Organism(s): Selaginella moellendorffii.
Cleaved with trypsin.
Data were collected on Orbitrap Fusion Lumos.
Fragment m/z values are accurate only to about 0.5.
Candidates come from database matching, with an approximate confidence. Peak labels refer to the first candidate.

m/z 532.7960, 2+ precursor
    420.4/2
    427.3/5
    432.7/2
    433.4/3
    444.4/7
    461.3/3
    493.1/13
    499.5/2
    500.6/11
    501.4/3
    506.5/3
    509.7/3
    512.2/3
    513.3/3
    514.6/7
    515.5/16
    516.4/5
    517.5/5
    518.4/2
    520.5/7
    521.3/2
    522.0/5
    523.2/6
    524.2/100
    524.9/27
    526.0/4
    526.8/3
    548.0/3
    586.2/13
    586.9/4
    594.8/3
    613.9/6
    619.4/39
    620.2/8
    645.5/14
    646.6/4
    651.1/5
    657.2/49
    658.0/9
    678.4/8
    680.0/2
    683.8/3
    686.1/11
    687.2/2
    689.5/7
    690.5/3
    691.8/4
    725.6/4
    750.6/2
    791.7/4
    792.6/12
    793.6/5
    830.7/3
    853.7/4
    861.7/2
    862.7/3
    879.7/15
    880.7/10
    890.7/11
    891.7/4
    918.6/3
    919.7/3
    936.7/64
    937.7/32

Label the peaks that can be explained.
444.4 is y4, 645.5 is y6, 792.6 is y7, 879.7 is y8, 936.7 is y9, 420.4 is b4, 678.4 is b7, 890.7 is b9, 918.6 is y9-H2O, 517.5 is b5-NH3, 524.2 is precursor-H2O^2, 518.4 is b5-NH3 M+1, 646.6 is y6 M+1, 793.6 is y7 M+1, 880.7 is y8 M+1, 891.7 is b9 M+1, 937.7 is y9 M+1

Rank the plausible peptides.
KGSFNSGLVR
Probability: 0.99
Other candidates: nothing close